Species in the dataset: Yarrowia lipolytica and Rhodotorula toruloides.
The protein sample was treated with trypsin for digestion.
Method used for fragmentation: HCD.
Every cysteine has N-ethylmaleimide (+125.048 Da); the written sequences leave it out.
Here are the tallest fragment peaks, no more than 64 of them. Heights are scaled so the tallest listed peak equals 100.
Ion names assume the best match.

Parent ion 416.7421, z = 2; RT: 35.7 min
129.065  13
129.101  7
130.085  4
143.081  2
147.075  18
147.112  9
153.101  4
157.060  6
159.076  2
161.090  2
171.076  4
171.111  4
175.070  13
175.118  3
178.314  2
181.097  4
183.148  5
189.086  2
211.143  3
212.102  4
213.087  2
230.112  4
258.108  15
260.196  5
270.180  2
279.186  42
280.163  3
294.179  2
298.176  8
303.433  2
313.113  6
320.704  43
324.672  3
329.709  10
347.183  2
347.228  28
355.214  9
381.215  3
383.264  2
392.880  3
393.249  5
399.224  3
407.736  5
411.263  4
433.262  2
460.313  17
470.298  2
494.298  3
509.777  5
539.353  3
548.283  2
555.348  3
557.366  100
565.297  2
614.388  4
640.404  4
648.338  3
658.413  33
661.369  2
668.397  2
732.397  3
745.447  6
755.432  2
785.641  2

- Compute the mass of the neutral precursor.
  831.470 Da, i.e. (m/z − 1.00728) × 2.

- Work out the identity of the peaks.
  y1-H2O (129.101); y1-NH3 (130.085); a2 (147.075); y1 (147.112); b2-H2O (157.060); int(ST-CO) (161.090); int(ST-H2O) (171.076); b2 (175.070); int(PI-CO) (183.148); int(ST) (189.086); int(PI) (211.143); b3-H2O (258.108); y2 (260.196); y5-H2O++ (270.180); y5++ (279.186); int(PIS-H2O) (280.163); int(PIS) (298.176); y6-H2O++ (320.704); y6++ (329.709); y3 (347.228); int(STPI) (399.224); p-H2O++ (407.736); y4 (460.313); y5-H2O (539.353); y5 (557.366); y6-H2O (640.404); y6 (658.413); y7 (745.447)

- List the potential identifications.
  SSTPISLK (confidence 0.99)

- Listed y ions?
  y1, y2, y3, y4, y5, y6 and y7.